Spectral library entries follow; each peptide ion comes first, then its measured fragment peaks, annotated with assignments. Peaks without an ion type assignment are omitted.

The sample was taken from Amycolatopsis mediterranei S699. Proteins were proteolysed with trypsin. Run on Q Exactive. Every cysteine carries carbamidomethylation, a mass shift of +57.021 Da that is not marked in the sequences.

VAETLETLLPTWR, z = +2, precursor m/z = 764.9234
143.118 [158] a2
171.113 [386] b2
175.119 [196] y1
187.144 [50] internal-TL-CO
199.181 [28] internal-LL-CO
201.087 [55] internal-AE
213.087 [94] internal-ET-H2O
215.139 [142] internal-TL
227.174 [32] internal-LL
231.098 [34] internal-ET
272.160 [30] a3
284.124 [141] internal-AET-H2O
300.156 [149] b3
302.135 [44] internal-AET
326.172 [122] internal-ETL-H2O
344.180 [47] internal-ETL
383.193 [110] b4-H2O
401.203 [112] b4
486.291 [36] a5
496.276 [54] b5-H2O
514.283 [46] b5
542.272 [117] y4-NH3
559.299 [1000] y4
625.322 [29] b6-H2O
672.383 [593] y5
785.466 [335] y6
886.514 [557] y7
997.538 [92] y8-H2O
1015.555 [879] y8
1128.637 [256] y9
1229.687 [200] y10
1358.725 [42] y11
Posterior probability: 99%

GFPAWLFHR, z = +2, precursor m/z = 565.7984
86.097 [839] Imm-L/I
120.081 [300] Imm-F
141.102 [285] internal-PA-CO
169.098 [311] internal-PA
175.118 [299] y1
177.102 [754] a2
355.175 [189] b4-H2O
459.244 [319] y3
463.754 [1000] y7^2
572.326 [529] y4
758.404 [830] y5
829.441 [766] y6
926.487 [602] y7
Posterior probability: 99%